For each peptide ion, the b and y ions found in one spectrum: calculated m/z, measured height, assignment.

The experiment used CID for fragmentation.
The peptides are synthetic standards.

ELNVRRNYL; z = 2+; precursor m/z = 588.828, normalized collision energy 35
243.1339 : 104 (b2); 283.1583 : 22 (y4 2+); 295.1652 : 335 (y2)
357.1768 : 177 (b3); 361.2088 : 221 (y5 2+); 384.7274 : 618 (b6 2+)
409.2082 : 40 (y3); 410.7430 : 835 (y6 2+); 441.7488 : 1929 (b7 2+)
456.2453 : 66 (b4); 467.7645 : 1399 (y7 2+); 523.2805 : 2085 (b8 2+)
524.3065 : 9999 (y8 2+); 565.3093 : 970 (y4); 612.3464 : 353 (b5)
721.4104 : 73 (y5); 768.4475 : 207 (b6); 820.4788 : 50 (y6)
882.4904 : 63 (b7); 1045.5537 : 11 (b8); 1047.6058 : 17 (y8)

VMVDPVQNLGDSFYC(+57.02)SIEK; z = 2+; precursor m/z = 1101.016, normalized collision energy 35
330.1846 : 77 (b3); 389.2395 : 168 (y3); 445.2115 : 642 (b4)
476.2715 : 926 (y4); 542.2643 : 482 (b5); 603.2608 : 15 (y10 2+)
636.3021 : 1892 (y5); 641.3327 : 1332 (b6); 659.8029 : 34 (y11 2+)
716.8243 : 30 (y12 2+); 769.3913 : 1584 (b7); 780.8536 : 126 (y13 2+)
799.3655 : 2683 (y6); 830.3878 : 78 (y14 2+); 883.4342 : 1003 (b8)
936.4276 : 5585 (y16 2+); 946.4339 : 1135 (y7); 985.9619 : 2110 (y17 2+)
996.5182 : 3383 (b9); 1033.4659 : 3491 (y8); 1051.4821 : 480 (y18 2+)
1053.5398 : 668 (b10); 1148.4928 : 1742 (y9); 1168.5667 : 1308 (b11)
1205.5143 : 9999 (y10); 1255.5988 : 352 (b12); 1318.5984 : 2981 (y11)
1402.6671 : 759 (b13); 1432.6414 : 3977 (y12); 1560.6998 : 1926 (y13)
1565.7305 : 715 (b14); 1659.7683 : 191 (y14); 1725.7611 : 337 (b15)
1756.8210 : 2098 (y15); 1812.7931 : 102 (b16); 1871.8480 : 619 (y16)
1925.8772 : 245 (b17); 1970.9164 : 65 (y17)

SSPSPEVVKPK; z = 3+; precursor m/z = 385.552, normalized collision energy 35
147.1128 : 423 (y1); 175.0713 : 1075 (b2); 186.6339 : 3 (y3 2+)
236.1681 : 40 (y4 2+); 244.1656 : 26 (y2); 272.1241 : 3 (b3)
285.7023 : 124 (y5 2+); 350.2236 : 12 (y6 2+); 359.1561 : 9 (b4)
372.2605 : 42 (y3); 398.7500 : 93 (y7 2+); 442.2660 : 96 (y8 2+)
456.2089 : 13 (b5); 456.2453 : 13 (b9 2+); 471.3289 : 123 (y4)
490.7924 : 9999 (y9 2+); 504.7717 : 30 (b10 2+); 534.3084 : 37 (y10 2+)
570.3973 : 53 (y5); 585.2515 : 11 (b6); 699.4399 : 2 (y6)
796.4927 : 37 (y7); 883.5247 : 4 (y8)

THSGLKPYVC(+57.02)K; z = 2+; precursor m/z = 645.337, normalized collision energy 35
239.1139 : 4282 (b2); 248.6293 : 122 (b5 2+); 307.1435 : 1833 (y2)
326.1459 : 1212 (b3); 361.2032 : 15 (b7 2+); 383.1674 : 410 (b4)
406.2119 : 638 (y3); 454.2571 : 112 (y7 2+); 482.7679 : 46 (y8 2+)
492.2691 : 446 (b9 2+); 496.2514 : 2480 (b5); 526.2839 : 2098 (y9 2+)
569.2752 : 1560 (y4); 572.2844 : 3120 (b10 2+); 594.8134 : 2510 (y10 2+)
624.3464 : 2138 (b6); 666.3279 : 5717 (y5); 721.3992 : 85 (b7)
794.4229 : 2145 (y6); 884.4625 : 887 (b8); 907.5070 : 1222 (y7)
964.5284 : 4697 (y8); 983.5309 : 3459 (b9); 1051.5604 : 9999 (y9)
1143.5615 : 1598 (b10)

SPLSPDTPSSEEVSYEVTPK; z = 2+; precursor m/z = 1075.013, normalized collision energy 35
345.2133 : 659 (y3); 385.2082 : 1629 (b4); 444.2816 : 372 (y4)
482.2609 : 59 (b5); 573.3243 : 686 (y5); 597.2878 : 753 (b6)
634.3063 : 47 (y11 2+); 698.3356 : 1880 (b7); 726.3486 : 714 (y13 2+)
736.3876 : 671 (y6); 776.8725 : 785 (y14 2+); 795.3883 : 218 (b8)
823.4196 : 2137 (y7); 834.3860 : 50 (y15 2+); 882.9124 : 9208 (y16 2+)
922.4880 : 882 (y8); 926.4283 : 6635 (y17 2+); 969.4524 : 150 (b10)
982.9704 : 663 (y18 2+); 1031.4968 : 1133 (y19 2+); 1051.5306 : 1084 (y9)
1098.4950 : 275 (b11); 1180.5732 : 707 (y10); 1227.5376 : 337 (b12)
1267.6052 : 704 (y11); 1326.6060 : 895 (b13); 1354.6372 : 619 (y12)
1413.6379 : 264 (b14); 1451.6901 : 9999 (y13); 1552.7377 : 1969 (y14)
1576.7013 : 259 (b15); 1667.7646 : 461 (y15); 1705.7439 : 316 (b16)
1764.8174 : 7118 (y16); 1804.8124 : 417 (b17); 1851.8495 : 713 (y17)
1905.8600 : 602 (b18); 1964.9335 : 184 (y18)

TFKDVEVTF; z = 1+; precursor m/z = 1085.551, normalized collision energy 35
377.2183 : 133 (b3); 492.2453 : 818 (b4); 495.2449 : 12 (y4)
591.3137 : 1996 (b5); 594.3134 : 30 (y5); 709.3403 : 16 (y6)
720.3563 : 3152 (b6); 819.4247 : 9999 (b7); 837.4352 : 1141 (y7)
920.4724 : 6410 (b8); 984.5037 : 68 (y8)

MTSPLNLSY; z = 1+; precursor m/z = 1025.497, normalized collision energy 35
320.1275 : 13 (b3); 382.1973 : 15 (y3); 417.1802 : 43 (b4)
496.2402 : 478 (y4); 530.2643 : 745 (b5); 609.3243 : 1352 (y5)
644.3073 : 1142 (b6); 706.3770 : 9999 (y6); 757.3913 : 6220 (b7)
793.4091 : 4135 (y7); 844.4233 : 6230 (b8); 894.4567 : 65 (y8)

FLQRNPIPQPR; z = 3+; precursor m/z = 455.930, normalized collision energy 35
175.1190 : 40 (y1); 200.6188 : 14 (y3 2+); 249.1452 : 509 (y4 2+)
261.1598 : 112 (b2); 272.1717 : 73 (y2); 273.1634 : 24 (b4 2+)
330.1848 : 29 (b5 2+); 354.2136 : 96 (y6 2+); 378.7112 : 620 (b6 2+)
389.2183 : 51 (b3); 400.2303 : 33 (y3); 411.2350 : 51 (y7 2+)
435.2532 : 9999 (b7 2+); 483.7796 : 17 (b8 2+); 489.2856 : 23 (y8 2+)
497.2831 : 8368 (y4); 545.3195 : 38 (b4); 547.8089 : 5 (b9 2+)
553.3149 : 379 (y9 2+); 609.8569 : 62 (y10 2+); 610.3671 : 49 (y5)
659.3624 : 81 (b5); 707.4199 : 10 (y6); 756.4152 : 30 (b6)
869.4992 : 181 (b7)

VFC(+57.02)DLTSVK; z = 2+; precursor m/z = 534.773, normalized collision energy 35
246.1812 : 89 (y2); 247.1441 : 1723 (b2); 274.1761 : 5 (y5 2+)
331.6896 : 6 (y6 2+); 333.2133 : 543 (y3); 407.1747 : 782 (b3)
411.7049 : 914 (y7 2+); 434.2609 : 646 (y4); 485.2391 : 1650 (y8 2+)
522.2017 : 198 (b4); 547.3450 : 316 (y5); 635.2858 : 278 (b5)
662.3719 : 1731 (y6); 736.3334 : 265 (b6); 822.4026 : 9999 (y7)
823.3655 : 3510 (b7); 922.4339 : 158 (b8); 969.4710 : 677 (y8)

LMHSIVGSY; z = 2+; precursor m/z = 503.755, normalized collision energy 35
182.0812 : 6552 (y1); 235.1150 : 3 (b4 2+); 245.1318 : 95 (b2)
269.1132 : 2293 (y2); 326.1347 : 3361 (y3); 341.1913 : 133 (b6 2+)
369.7020 : 10 (b7 2+); 381.6927 : 60 (y7 2+); 382.1907 : 594 (b3)
413.2180 : 1311 (b8 2+); 425.2031 : 2820 (y4); 447.2129 : 5 (y8 2+)
469.2228 : 224 (b4); 538.2871 : 90 (y5); 582.3068 : 3042 (b5)
625.3192 : 480 (y6); 681.3752 : 9999 (b6); 738.3967 : 3105 (b7)
762.3781 : 420 (y7); 825.4287 : 8798 (b8); 893.4186 : 77 (y8)

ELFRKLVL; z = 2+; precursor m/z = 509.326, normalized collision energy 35
231.1703 : 3447 (y2); 243.1339 : 929 (b2); 314.7289 : 120 (y5 2+)
337.7029 : 89 (b5 2+); 344.2544 : 319 (y3); 388.2631 : 2278 (y6 2+)
390.2024 : 55 (b3); 394.2449 : 2445 (b6 2+); 443.7791 : 9999 (b7 2+)
444.8051 : 5458 (y7 2+); 472.3493 : 635 (y4); 546.3035 : 834 (b4)
628.4504 : 1090 (y5); 674.3984 : 2529 (b5); 775.5189 : 3120 (y6)
787.4825 : 5253 (b6); 886.5509 : 954 (b7); 888.6029 : 66 (y7)

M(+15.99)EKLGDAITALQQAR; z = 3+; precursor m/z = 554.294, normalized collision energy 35
175.1190 : 674 (y1); 246.1561 : 1789 (y2); 277.0853 : 386 (b2)
288.1465 : 459 (b5 2+); 308.1823 : 914 (y5 2+); 343.7008 : 835 (y6 2+)
374.2146 : 3586 (y3); 381.1786 : 420 (b7 2+); 394.2247 : 5161 (y7 2+)
405.1802 : 305 (b3); 437.7206 : 3576 (b8 2+); 450.7667 : 973 (y8 2+)
486.2853 : 388 (y9 2+); 488.2444 : 3950 (b9 2+); 502.2732 : 6835 (y4)
518.2643 : 545 (b4); 523.7630 : 6000 (b10 2+); 572.3094 : 1355 (y11 2+)
575.2858 : 143 (b5); 580.3050 : 6855 (b11 2+); 615.3573 : 6440 (y5)
644.3343 : 5014 (b12 2+); 686.3944 : 2832 (y6); 690.3127 : 1192 (b6)
692.8990 : 9999 (y13 2+); 708.3636 : 4455 (b13 2+); 743.8821 : 3842 (b14 2+)
757.4203 : 542 (y14 2+); 761.3498 : 1532 (b7); 787.4421 : 4121 (y7)
874.4339 : 2695 (b8); 900.5261 : 83 (y8); 971.5632 : 57 (y9)
975.4816 : 608 (b9); 1046.5187 : 683 (b10); 1159.6028 : 91 (b11)

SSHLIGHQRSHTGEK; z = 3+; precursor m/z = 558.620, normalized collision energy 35
175.0713 : 185 (b2); 276.1554 : 543 (y2); 312.1302 : 2136 (b3)
329.6614 : 152 (y6 2+); 333.1768 : 232 (y3); 425.2143 : 1936 (b4)
434.2245 : 409 (y4); 508.7729 : 672 (b9 2+); 538.2984 : 1556 (b5)
568.7814 : 2136 (y10 2+); 571.2834 : 50 (y5); 595.3198 : 870 (b6)
625.3234 : 9999 (y11 2+); 658.3155 : 78 (y6); 681.8655 : 8379 (y12 2+)
732.3787 : 60 (b7); 750.3950 : 2261 (y13 2+); 860.4373 : 91 (b8)
942.4752 : 110 (y8)